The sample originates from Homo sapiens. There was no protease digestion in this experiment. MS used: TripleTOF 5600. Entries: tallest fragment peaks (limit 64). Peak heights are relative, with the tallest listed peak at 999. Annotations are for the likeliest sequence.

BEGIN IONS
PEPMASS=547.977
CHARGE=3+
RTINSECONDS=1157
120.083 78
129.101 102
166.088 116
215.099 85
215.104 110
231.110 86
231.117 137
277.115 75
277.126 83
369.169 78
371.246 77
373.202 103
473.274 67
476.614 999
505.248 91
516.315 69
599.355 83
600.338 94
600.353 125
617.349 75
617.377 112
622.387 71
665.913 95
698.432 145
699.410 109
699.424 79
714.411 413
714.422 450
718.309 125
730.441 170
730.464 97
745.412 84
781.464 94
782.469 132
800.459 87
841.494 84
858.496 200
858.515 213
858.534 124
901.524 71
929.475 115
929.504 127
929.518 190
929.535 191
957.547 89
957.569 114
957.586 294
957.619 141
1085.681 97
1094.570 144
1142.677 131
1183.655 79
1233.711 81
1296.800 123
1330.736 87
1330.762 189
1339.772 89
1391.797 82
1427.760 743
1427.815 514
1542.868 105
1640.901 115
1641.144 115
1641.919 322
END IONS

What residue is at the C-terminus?
Leucine or isoleucine (L/I)

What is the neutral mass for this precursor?
(m/z − 1.00728) × 3 = 1640.909 Da.

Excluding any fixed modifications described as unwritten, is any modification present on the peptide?
No modification to report.

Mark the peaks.
y4	516.315
y6	730.441
y7	858.496
y8	957.569
y9	1085.681
y10	1142.677
y12	1330.762
y13	1427.815
y13++	714.411
y14	1542.868
b2	215.104
y5-H2O	599.355
y5-NH3	600.338
y7-NH3	841.494
precursor	1641.919

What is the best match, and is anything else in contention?
VDPSTGKVQLTRDII - almost certain

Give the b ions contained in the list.
b2.